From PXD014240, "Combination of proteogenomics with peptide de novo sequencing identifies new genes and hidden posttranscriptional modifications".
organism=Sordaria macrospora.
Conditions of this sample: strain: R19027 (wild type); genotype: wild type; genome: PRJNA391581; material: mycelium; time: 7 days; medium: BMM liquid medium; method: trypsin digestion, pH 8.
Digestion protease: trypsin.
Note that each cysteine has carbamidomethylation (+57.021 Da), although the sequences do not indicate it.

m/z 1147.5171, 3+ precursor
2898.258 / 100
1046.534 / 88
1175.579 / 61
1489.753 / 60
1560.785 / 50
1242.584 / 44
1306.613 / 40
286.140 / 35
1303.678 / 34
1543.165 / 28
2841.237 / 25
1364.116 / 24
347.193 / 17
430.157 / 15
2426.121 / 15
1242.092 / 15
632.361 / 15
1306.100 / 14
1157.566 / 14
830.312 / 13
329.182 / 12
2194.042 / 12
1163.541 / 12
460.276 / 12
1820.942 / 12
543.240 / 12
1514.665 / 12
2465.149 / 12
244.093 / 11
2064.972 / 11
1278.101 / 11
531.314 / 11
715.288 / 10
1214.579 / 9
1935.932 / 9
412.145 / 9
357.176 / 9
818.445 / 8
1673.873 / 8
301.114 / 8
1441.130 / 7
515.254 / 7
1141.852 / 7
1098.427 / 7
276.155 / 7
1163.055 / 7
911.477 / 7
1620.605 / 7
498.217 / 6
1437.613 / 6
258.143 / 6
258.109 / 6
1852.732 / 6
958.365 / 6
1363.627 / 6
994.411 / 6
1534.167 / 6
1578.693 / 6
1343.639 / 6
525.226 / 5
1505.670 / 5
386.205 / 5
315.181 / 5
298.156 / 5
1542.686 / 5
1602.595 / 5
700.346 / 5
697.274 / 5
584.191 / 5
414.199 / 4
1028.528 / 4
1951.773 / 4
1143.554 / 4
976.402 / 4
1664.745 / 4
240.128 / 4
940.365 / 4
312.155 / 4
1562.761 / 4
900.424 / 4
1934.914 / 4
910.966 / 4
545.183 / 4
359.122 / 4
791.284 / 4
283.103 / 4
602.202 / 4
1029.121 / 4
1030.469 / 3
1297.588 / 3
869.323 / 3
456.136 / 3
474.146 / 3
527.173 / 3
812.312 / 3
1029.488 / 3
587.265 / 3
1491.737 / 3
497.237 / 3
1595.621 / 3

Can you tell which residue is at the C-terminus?
Lysine, i.e. K.

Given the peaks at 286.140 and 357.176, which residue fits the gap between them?
The residue mass of alanine (A) is 71.037, which matches the gap of 71.036.

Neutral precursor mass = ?
3439.529 Da, obtained as 3 × (m/z − 1.00728).

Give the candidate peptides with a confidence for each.
IGDAGEGDDGAGTMEEDFLAWKEPMWTALAEK
ID confidence: very high
Competing matches: none close

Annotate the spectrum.
* 244.09 = GDA internal
* 258.11 = AGE internal
* 258.14 = a3
* 276.16 = y2
* 286.14 = b3
* 301.11 = GDAG internal
* 315.18 = WK internal
* 329.18 = y3-18
* 347.19 = y3
* 357.18 = b4
* 359.12 = GEGD internal
* 386.21 = a5
* 414.20 = b5
* 460.28 = y4
* 515.25 = y9-17^2+
* 525.23 = b6-18
* 531.31 = y5
* 543.24 = b6
* 587.27 = PMWTA internal
* 632.36 = y6
* 697.27 = b8-18
* 700.35 = PMWTAL internal
* 715.29 = b8
* 812.31 = b9-18
* 818.45 = y7
* 830.31 = b9
* 869.32 = b10-18
* 910.97 = y15^2+
* 940.37 = b11-18
* 958.37 = b11
* 1028.53 = y9-18
* 1029.49 = y9-17
* 1046.53 = y9
* 1098.43 = b13-18
* 1141.85 = precursor-17^3+
* 1157.57 = y10-18
* 1163.06 = y19^2+
* 1175.58 = y10
* 1242.09 = y21^2+
* 1242.58 = y21^2+ iso1
* 1297.59 = y23-17^2+
* 1303.68 = y11
* 1306.10 = y23^2+
* 1363.63 = y24^2+
* 1441.13 = y26-17^2+
* 1489.75 = y12
* 1505.67 = y27-17^2+
* 1534.17 = y28-17^2+
* 1542.69 = y28^2+
* 1560.79 = y13
* 1602.60 = b17-18
* 1620.61 = b17
* 1673.87 = y14
* 1820.94 = y15
* 1935.93 = y16
* 1951.77 = b20
* 2064.97 = y17
* 2194.04 = y18
* 2426.12 = y20
* 2465.15 = y21-18
* 2841.24 = y25
* 2898.26 = y26

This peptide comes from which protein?
NADPH--cytochrome P450 reductase (cprA, A0A8S9A135), residues 192 to 223.

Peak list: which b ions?
b3, b4, b5, b6, b8, b9, b11, b17 and b20.

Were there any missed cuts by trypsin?
Total missed: 1 (after K22).

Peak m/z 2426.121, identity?
m/z: 2426.121 | Ion: y20 | Description: the last 20 residues (TMEEDFLAWKEPMWTALAEK), charge 1+